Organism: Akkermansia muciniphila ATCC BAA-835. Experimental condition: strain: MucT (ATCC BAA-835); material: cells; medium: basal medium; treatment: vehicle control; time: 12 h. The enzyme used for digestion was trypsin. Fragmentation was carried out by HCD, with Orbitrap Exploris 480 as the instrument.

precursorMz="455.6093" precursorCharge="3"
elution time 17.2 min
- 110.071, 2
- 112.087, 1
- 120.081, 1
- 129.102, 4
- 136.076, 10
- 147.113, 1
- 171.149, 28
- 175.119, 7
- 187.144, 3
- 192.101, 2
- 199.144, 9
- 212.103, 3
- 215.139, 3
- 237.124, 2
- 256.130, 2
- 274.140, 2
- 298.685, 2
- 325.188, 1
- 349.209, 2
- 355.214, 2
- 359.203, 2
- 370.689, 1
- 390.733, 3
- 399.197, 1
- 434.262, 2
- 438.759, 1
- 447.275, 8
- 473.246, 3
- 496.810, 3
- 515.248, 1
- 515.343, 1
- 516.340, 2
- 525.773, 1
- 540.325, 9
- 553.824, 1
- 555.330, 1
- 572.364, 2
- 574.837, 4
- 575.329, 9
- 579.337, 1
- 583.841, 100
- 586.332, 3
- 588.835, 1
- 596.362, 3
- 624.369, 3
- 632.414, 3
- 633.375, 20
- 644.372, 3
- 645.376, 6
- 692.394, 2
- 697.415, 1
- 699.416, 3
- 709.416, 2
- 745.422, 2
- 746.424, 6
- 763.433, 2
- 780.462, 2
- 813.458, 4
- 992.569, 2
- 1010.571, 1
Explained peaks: 175.119 is y1+, 572.364 is y5+, 709.416 is y6+, 355.214 is y6++, 780.462 is y7+, 390.733 is y7++, 447.275 is y8++, 496.810 is y9++, 540.325 is y10++, 583.841 is y11++, 633.375 is y12++, 199.144 is b2+, 555.330 is y5-NH3+, 692.394 is y6-NH3+, 763.433 is y7-NH3+, 438.759 is y8-NH3++, 574.837 is y11-H2O++, 575.329 is y11-NH3++, 624.369 is y12-H2O++, 171.149 is a2+, 256.130 is internal VSS-H2O, 274.140 is internal VSS, 110.071 is Imm-H, 112.087 is Imm-R-NH3
Match: VVSSVLAHAGLRR
How sure: 99%
Lower-ranked matches: none found
PTMs: none; Molecular formula: C59H105N21O16; Calculated monoisotopic mass: 1363.8048 Da; Explained intensity: 71%; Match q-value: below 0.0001; Protein match: MotA/TolQ/ExbB proton channel (Amuc_0287, B2UMS3); Organism: Akkermansia muciniphila